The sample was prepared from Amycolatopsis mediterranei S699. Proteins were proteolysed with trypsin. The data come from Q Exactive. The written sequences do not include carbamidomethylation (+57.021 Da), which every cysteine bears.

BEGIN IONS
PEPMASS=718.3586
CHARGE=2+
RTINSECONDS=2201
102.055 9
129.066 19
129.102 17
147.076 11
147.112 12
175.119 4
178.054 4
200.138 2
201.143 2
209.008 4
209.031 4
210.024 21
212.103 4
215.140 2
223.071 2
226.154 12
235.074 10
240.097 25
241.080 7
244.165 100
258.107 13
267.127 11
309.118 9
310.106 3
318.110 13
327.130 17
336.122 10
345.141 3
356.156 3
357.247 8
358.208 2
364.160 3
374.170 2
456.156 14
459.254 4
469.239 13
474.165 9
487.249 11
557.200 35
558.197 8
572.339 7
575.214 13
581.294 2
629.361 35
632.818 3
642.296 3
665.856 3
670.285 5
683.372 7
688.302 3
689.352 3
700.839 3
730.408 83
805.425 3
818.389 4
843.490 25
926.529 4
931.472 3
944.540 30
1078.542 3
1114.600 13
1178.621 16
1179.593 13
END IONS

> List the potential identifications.
EQSM(ox)TITGGSALPK (0.99)

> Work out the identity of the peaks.
244.165: y2
730.408: y8
629.361: y7
944.540: y10
843.490: y9
240.097: b2-H2O
327.130: b3-H2O
129.102: y1-H2O
318.110: int. SM(ox)T-H2O
258.107: b2
575.214: b5-H2O
226.154: y2-H2O
147.112: y1
336.122: int. SM(ox)T
235.074: int. SM(ox)
474.165: b4-H2O
102.055: a1
357.247: y3
241.080: b2-NH3
572.339: y6
926.529: y10-H2O
345.141: b3
688.302: b6-H2O
581.294: y12-NH3(2+)
215.140: int. TI

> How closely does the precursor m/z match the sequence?
The m/z calculates to 718.3585, so the error is +0.1 ppm.

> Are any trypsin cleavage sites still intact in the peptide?
Zero.

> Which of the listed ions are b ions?
b2 and b3.